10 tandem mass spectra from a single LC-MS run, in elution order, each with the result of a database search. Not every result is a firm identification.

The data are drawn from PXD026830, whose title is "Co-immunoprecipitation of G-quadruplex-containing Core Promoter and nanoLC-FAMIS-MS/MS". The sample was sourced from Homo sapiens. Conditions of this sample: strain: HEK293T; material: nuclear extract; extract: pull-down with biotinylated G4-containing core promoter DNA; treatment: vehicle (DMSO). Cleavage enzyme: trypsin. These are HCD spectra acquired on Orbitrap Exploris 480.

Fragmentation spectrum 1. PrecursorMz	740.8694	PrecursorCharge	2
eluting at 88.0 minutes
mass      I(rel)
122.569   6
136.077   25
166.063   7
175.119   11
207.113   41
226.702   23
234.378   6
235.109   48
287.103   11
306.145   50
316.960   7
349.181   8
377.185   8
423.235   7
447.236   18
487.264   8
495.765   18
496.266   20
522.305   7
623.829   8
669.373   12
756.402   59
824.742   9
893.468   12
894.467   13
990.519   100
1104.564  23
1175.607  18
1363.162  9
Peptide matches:
1. AYAANPHSFVFTR (confidence 99%)
Ions assigned:
mz,ion
990.52,y8+
756.40,y6+
306.15,b3+
235.11,b2+
207.11,a2+
136.08,immonium Y
1104.56,y9+
496.27,y8++ 13C
495.77,y8++
1175.61,y10+
447.24,y7++
894.47,y7+ 13C
893.47,y7+
669.37,y5+
175.12,y1+
377.19,b4+
623.83,y11++
423.24,y3+
522.31,y4+

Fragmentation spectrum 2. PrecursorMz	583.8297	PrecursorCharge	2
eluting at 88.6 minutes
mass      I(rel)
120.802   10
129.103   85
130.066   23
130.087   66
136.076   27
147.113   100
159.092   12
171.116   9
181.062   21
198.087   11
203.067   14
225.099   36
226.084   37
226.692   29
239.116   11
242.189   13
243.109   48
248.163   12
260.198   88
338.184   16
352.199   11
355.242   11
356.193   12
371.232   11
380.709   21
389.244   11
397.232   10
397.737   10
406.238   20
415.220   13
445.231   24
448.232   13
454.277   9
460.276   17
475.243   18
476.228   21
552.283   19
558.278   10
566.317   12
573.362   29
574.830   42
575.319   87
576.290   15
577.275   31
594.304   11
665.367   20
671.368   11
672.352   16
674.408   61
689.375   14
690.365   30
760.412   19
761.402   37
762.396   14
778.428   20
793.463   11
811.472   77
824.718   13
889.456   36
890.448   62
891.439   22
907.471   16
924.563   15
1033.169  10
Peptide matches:
1. QNIHTLAELK (confidence 99%)
Ions assigned:
mz,ion
147.11,y1+
260.20,y2+
575.32,parent-NH3++
129.10,y1-H2O+
811.47,y7+
130.09,y1-NH3+
890.45,b8-NH3+
674.41,y6+
243.11,b2+
574.83,parent-H2O++
226.08,b2-NH3+
761.40,b7-NH3+
889.46,b8-H2O+
225.10,b2-H2O+
577.28,b5-NH3+
690.37,b6-NH3+
573.36,y5+
445.23,b8-H2O++
476.23,b4-NH3+
380.71,b7-H2O++
778.43,b7+
406.24,y7++
760.41,b7-H2O+
475.24,b4-H2O+
460.28,y4+
338.18,b3-H2O+
907.47,b8+
924.56,y8+
576.29,b5-H2O+
689.38,b6-H2O+
415.22,internal TLAE
242.19,y2-H2O+
356.19,b3+
793.46,y7-H2O+
389.24,y3+
594.30,b5+
371.23,y3-H2O+
239.12,internal HT
352.20,internal IHT
397.23,y7-H2O++

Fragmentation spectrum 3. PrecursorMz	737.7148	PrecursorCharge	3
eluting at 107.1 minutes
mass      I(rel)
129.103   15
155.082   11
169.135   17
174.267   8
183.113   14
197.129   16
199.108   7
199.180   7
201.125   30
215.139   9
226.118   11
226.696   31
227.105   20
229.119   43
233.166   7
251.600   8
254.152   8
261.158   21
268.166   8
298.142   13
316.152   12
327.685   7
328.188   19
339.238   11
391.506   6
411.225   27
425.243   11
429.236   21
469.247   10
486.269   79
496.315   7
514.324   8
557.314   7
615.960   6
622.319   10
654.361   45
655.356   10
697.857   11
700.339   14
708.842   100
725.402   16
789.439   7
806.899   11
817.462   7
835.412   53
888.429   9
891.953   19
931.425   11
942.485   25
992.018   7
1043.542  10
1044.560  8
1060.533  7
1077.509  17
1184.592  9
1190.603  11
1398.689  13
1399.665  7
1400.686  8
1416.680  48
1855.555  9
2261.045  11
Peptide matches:
1. LDVTLGPVPEIGGSEAPAPQNK and a sodium ion in place of a proton (+21.982 Da), position not fixed by the fragments (confidence 90%)
Ions assigned:
mz,ion
708.84,y14++
486.27,y4+
835.41,y17++
1416.68,y14+
654.36,y6+
229.12,b2+
201.13,a2+
411.23,b4-H2O+
942.49,y19++
261.16,y2+
429.24,b4+
227.11,internal PE
891.95,y18++
328.19,b3+
1077.51,y11+
169.14,internal PV-CO
725.40,y7+
197.13,internal PV
129.10,y1-H2O+
700.34,y14-NH3++
1398.69,y14-H2O+
298.14,internal DVT-H2O
316.15,internal DVT
226.12,internal PQ
155.08,internal GP
1190.60,y12+
806.90,y16++
469.25,y4-NH3+
215.14,internal TL
268.17,internal LGP
254.15,internal GPV
1399.67,y14-NH3+
557.31,y5+
992.02,y20++
199.11,internal PE-CO
327.69,y6++

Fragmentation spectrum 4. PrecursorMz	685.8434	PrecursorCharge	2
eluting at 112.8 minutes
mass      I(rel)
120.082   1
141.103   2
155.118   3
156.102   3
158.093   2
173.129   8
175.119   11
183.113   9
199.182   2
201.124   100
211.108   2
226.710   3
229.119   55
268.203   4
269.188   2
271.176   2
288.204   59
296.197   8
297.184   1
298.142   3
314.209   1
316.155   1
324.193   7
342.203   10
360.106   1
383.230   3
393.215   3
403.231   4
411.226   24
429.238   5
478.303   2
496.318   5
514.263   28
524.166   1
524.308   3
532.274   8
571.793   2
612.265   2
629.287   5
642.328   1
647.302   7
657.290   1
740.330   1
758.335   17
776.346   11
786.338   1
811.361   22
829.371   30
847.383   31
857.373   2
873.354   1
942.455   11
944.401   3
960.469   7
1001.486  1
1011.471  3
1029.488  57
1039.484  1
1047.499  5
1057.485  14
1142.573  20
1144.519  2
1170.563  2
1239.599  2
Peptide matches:
1. DIISIAED[Dehydrated]EDLR (confidence 45%)
2. DIISIAE[Dehydrated]DEDLR (confidence 20%)
3. DIIS[Dehydrated]IAEDEDLR (confidence 15%)
4. DIISIAEDE[Dehydrated]DLR (confidence 5%)
Ions assigned (top candidate):
mz,ion
201.12,a2+
288.20,y2+
1029.49,y9+
229.12,b2+
829.37,y7+
514.26,y4-H2O+
411.23,b4-H2O+
811.36,y7-H2O+
1142.57,y10+
758.34,y6+
942.46,y8+
175.12,y1+
342.20,b3+
532.27,y4+
324.19,b3-H2O+
429.24,b4+
629.29,y5+
403.23,y3+
524.31,b5-H2O+
1011.47,y9-H2O+
211.11,b2-H2O+
571.79,y10++
158.09,y1-NH3+
612.27,y5-NH3+
271.18,y2-NH3+
740.33,y6-H2O+
314.21,a3+

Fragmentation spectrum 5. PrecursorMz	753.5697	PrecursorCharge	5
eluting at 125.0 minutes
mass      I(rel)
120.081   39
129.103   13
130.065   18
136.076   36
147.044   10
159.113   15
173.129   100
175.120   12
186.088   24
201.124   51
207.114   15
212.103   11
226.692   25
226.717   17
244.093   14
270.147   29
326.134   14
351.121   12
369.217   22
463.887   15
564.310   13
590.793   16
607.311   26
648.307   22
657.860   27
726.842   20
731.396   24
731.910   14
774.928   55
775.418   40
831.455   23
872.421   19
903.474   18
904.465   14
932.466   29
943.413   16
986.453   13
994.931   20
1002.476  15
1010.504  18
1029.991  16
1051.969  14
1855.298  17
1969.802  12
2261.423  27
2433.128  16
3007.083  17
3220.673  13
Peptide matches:
1. KKGQEAGGFFEDASQYDENLSFQDMNLSRPLLK as its M+1 isotope (confidence 85%)
Ions assigned:
mz,ion
774.93,y13++
120.08,immonium F
136.08,immonium Y
657.86,y11++
731.40,y12++
186.09,internal AGG
831.46,y14++
726.84,b14++
1010.50,y17++
903.47,b9+
129.10,b2++

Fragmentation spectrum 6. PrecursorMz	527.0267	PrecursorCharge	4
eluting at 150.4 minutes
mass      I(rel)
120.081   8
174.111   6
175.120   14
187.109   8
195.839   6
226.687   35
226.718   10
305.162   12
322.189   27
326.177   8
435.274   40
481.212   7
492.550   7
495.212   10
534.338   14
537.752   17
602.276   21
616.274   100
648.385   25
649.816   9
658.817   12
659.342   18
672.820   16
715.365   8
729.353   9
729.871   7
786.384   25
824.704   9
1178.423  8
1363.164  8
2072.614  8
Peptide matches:
1. AQHQQALSSLELLNVLFR with a calcium ion in place of two protons (+37.947 Da) (unlocalised) (confidence 40%)
Ions assigned:
mz,ion
616.27,b11++
435.27,y3+
322.19,y2+
786.38,b14++
648.39,y5+
672.82,b12++
175.12,y1+
534.34,y4+
305.16,y2-NH3+
729.35,b13++
120.08,immonium F

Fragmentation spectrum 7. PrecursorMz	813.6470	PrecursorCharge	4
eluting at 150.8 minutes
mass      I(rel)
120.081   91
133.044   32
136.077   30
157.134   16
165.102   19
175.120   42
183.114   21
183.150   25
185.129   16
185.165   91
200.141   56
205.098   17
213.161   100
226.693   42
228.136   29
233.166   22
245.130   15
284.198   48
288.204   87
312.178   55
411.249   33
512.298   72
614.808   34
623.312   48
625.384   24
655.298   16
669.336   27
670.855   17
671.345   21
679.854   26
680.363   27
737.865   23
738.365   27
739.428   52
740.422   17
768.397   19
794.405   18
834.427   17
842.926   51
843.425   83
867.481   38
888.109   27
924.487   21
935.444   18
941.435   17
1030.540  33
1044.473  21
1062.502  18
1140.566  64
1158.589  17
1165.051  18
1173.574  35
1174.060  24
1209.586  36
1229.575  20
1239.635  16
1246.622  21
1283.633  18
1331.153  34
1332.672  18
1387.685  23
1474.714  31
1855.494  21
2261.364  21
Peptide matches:
1. LVAFC[Carbamidomethyl]PFASSQVALENANAVSEGVVHEDLR with a sodium ion in place of a proton (+21.982 Da) (unlocalised) (confidence 40%)
Ions assigned:
mz,ion
213.16,b2+
185.17,a2+
120.08,immonium F
288.20,y2+
1140.57,y10+
284.20,b3+
175.12,y1+
867.48,y7+
1173.57,y22++
1331.15,y25++
133.04,immonium C(cam)
669.34,y5+
924.49,y8+
768.40,y6+
1165.05,y22-NH3++
1062.50,b10-H2O+
1239.64,y11+

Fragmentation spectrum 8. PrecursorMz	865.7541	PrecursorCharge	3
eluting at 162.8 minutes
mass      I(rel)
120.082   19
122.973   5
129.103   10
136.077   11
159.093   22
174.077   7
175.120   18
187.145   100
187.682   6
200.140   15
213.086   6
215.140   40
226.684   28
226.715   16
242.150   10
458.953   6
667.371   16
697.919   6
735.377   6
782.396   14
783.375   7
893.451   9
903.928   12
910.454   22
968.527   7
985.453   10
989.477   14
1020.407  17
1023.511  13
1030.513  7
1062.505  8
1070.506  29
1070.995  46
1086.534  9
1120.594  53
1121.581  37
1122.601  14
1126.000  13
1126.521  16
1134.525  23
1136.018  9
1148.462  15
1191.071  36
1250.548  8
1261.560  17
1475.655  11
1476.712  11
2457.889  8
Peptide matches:
1. TILQGNYIQYSGDPLQDFTLMR with a sodium ion in place of a proton (+21.982 Da) (unlocalised) (confidence 40%)
Ions assigned:
mz,ion
187.15,a2+
1120.59,y9+
215.14,b2+
1191.07,y20++
1070.51,y18++
1134.53,y19++
910.45,y7+
120.08,immonium F
175.12,y1+
667.37,y5+
782.40,y6+
1126.00,y19-NH3++
1023.51,y8+
1475.66,b13+
136.08,immonium Y
242.15,internal LQ

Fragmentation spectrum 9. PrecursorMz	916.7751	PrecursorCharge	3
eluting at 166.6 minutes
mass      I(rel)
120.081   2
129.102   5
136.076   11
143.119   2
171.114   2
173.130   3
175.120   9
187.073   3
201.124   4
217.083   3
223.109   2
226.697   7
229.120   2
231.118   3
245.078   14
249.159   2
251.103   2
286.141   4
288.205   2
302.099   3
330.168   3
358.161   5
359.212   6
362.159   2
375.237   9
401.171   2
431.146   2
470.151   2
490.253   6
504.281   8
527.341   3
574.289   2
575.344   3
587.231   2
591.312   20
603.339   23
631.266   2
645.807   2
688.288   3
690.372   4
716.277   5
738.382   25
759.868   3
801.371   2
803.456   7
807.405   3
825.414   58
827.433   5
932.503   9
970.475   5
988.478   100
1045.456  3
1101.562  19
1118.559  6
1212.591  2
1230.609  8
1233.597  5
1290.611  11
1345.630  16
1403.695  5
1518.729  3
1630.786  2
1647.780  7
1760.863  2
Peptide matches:
1. KMVMISLEGEDGLDEIYSFSESLR (confidence 99%)
Ions assigned:
mz,ion
988.48,y8+
825.41,y7+
738.38,y6+
603.34,b5+
591.31,y5+
1101.56,y9+
1345.63,y11+
245.08,internal ED
1290.61,b12+
136.08,immonium Y
932.50,b8+
375.24,y3+
175.12,y1+
1230.61,y10+
504.28,y4+
1647.78,b15+
803.46,b7+
359.21,b3+
490.25,b4+
1118.56,b10+
358.16,internal LDE
1403.70,b13+
1233.60,b11+
970.48,y8-H2O+
286.14,internal DGL
201.12,internal IS
690.37,b6+
173.13,internal IS-CO
1518.73,b14+
302.10,internal GED
187.07,internal EG
217.08,internal SE
330.17,internal SLE
759.87,b14++
231.12,internal MV
575.34,a5+
807.41,y7-H2O+
401.17,internal DGLD
251.10,internal YS
1630.79,y14+
574.29,y5-NH3+
1760.86,b16+
288.21,y2+
1212.59,y10-H2O+
645.81,b12++
431.15,internal EGED
171.11,internal GL
229.12,internal LD
223.11,internal YS-CO
143.12,internal GL-CO
120.08,immonium F
362.16,internal MVM

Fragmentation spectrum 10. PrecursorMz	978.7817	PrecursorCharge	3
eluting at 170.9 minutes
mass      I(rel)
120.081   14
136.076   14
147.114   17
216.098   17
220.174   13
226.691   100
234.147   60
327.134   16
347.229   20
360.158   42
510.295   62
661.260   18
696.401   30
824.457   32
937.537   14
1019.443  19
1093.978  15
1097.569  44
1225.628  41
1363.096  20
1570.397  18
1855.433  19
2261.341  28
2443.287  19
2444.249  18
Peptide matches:
1. ESQSEDELTPFDMSIQC[Carbamidomethyl]IQSVYISK (confidence 90%)
Ions assigned:
mz,ion
510.30,y4+
234.15,y2+
1097.57,y9+
360.16,internal PFD
1225.63,y10+
824.46,y7+
696.40,y6+
347.23,y3+
147.11,y1+
216.10,internal SQ
327.13,b3-H2O+
120.08,immonium F
136.08,immonium Y
937.54,y8+